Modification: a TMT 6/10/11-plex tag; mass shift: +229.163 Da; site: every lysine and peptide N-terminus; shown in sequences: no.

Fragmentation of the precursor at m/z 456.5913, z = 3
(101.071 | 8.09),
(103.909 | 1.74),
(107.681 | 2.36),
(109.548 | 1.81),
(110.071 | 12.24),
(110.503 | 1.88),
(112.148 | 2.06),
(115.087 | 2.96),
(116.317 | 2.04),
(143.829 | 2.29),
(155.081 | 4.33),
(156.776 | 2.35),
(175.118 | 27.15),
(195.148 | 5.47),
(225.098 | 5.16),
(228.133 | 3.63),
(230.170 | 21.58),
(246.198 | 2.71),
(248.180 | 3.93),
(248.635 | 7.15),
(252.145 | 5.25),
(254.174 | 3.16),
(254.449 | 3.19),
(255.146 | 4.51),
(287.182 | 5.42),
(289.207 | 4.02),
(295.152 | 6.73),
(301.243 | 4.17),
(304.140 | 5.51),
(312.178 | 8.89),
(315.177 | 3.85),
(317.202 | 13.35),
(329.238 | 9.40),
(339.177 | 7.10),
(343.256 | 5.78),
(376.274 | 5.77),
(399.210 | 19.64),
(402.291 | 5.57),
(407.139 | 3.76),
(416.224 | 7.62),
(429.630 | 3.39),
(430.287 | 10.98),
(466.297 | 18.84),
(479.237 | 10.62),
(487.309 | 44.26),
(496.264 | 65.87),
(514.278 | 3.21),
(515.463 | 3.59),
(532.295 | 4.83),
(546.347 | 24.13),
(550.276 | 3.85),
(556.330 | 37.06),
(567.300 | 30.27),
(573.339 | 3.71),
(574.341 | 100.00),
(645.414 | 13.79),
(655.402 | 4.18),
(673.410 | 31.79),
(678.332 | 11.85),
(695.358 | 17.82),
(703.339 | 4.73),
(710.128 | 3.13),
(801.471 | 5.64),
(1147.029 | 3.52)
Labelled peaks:
101.071 Q immonium
110.071 H immonium
175.118 y1
225.098 internal SH
228.133 internal VQ
230.170 intact tag
248.635 y4++
289.207 a1
295.152 y2-NH3
312.178 y2
317.202 b1
339.177 y6-H2O++
399.210 y3
402.291 a2
430.287 b2
479.237 y4-NH3
487.309 b3
496.264 y4
546.347 a4
550.276 y5-NH3
556.330 b4-H2O
567.300 y5
574.341 b4
645.414 a5
655.402 b5-H2O
673.410 b5
678.332 y6-NH3
695.358 y6
801.471 b6
Top candidate: SLGSVQAPSHR
Reliability: confident, 99%
Elemental formula: C55[13C]4H99N18[15N]O18 | Share of listed intensity explained: 79% | Bonds covered: 10 of 10 | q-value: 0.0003 | Precursor neutral mass: 1366.752 Da | Order not shown by the fragments: none

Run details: The sample derives from Canis lupus familiaris. APEX2 biotin-phenol labelling, SP3 digestion with trypsin, TMT10plex labelling, high-pH fractionation into 6 fractions, nanoLC on Orbitrap Fusion Lumos, data-dependent acquisition. Experimental condition: strain: MDCK-II. Enzymatic digestion was performed using trypsin. Instrument for these spectra: Orbitrap Fusion Lumos.